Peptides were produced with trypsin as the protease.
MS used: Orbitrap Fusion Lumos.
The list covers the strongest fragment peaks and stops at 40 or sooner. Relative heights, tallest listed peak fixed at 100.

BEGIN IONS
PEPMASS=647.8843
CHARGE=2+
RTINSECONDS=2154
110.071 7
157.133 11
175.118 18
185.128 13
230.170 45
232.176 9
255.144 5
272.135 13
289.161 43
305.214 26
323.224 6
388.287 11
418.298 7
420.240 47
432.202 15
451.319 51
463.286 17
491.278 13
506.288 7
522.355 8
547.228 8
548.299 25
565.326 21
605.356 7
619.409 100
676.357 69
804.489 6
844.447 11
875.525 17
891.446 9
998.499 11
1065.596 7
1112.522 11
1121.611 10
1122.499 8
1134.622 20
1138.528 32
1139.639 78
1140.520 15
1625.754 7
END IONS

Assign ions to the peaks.
mz,ion
451.319,y1
522.355,y2
619.409,y3
804.489,y5
875.525,y6
420.240,b1
491.278,b2
548.299,b3
676.357,b4
844.447,b6
463.286,a2
305.214,cleaved tag

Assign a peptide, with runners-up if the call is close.
[TMTpro]-DAGQPAK[TMTpro]
Probability: 99%

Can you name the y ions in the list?
y1, y2, y3, y5 and y6.

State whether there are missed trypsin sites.
Zero.

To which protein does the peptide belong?
Ribosome biogenesis protein BRX1 homolog (Brix1, Q9DCA5), residues 25 to 31.

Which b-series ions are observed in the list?
b1, b2, b3, b4 and b6.